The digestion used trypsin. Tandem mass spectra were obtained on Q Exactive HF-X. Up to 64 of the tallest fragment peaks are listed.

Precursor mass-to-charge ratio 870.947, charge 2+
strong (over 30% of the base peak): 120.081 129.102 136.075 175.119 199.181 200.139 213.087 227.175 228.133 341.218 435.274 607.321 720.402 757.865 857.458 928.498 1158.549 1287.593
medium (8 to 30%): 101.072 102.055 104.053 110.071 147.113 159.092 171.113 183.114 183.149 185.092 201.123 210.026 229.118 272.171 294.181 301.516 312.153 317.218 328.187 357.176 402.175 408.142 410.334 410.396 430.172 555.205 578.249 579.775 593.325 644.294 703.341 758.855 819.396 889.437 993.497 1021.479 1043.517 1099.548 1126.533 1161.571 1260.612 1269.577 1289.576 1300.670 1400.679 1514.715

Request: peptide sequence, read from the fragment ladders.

Charge 2+ and m/z 870.947 put the neutral mass of the precursor at 1739.879 Da.

y ladder, starting at 19.018 for water plus a proton, read from the C-terminus:
y1 175.119: +156.101 = R
y3 435.274: +260.155 = tentatively F + L/I, order unknown
y5 607.321: +172.047 = tentatively D + G, order unknown
y6 720.402: +113.081 = L/I
y7 857.458: +137.056 = H
y8 928.498: +71.040 = A
y9 1043.517: +115.019 = D
y10 1158.549: +115.032 = D
y11 1287.593: +129.044 = E
y12 1400.679: +113.086 = L/I
y13 1514.715: +114.036 = N
From the last y ion up to MH+: 226.17 = tentatively L/I + L/I

Starting from a proton (1.007), the b series reads from the N-terminus:
b2 227.175: +226.168 = tentatively L/I + L/I
b3 341.218: +114.043 = N
b ion 1021.479: +680.261 = an open gap

What the steps support is {226.168}NLEDDAHL{172.047}{260.155}R; they leave the rest open. Each L may be isoleucine.

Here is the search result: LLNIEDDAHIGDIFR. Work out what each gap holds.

Gap 226.168 -> LL (226.168)
Gap 172.047 -> GD (172.048)
Gap 260.155 -> IF (260.152)
The whole peptide comes to 1739.884 Da, against 1739.879 measured.

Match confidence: 99%
Assignments:
- 341.218: b3
- 199.181: a2
- 1287.593: y11
- 607.321: y5
- 928.498: y8
- 1158.549: y10
- 120.081: Imm-F
- 857.458: y7
- 227.175: b2
- 200.139: internal LN-CO
- 228.133: internal LN
- 435.274: y3
- 175.119: y1
- 720.402: y6
- 757.865: y13(2+)
- 1043.517: y9
- 229.118: internal DI
- 110.071: Imm-H
- 201.123: internal DI-CO
- 1269.577: y11-H2O
- 993.497: a9
- 644.294: y11(2+)
- 1514.715: y13
- 1021.479: b9
- 579.775: y10(2+)
- 357.176: internal NIE
- 171.113: internal IG
- 1400.679: y12
- 102.055: Imm-E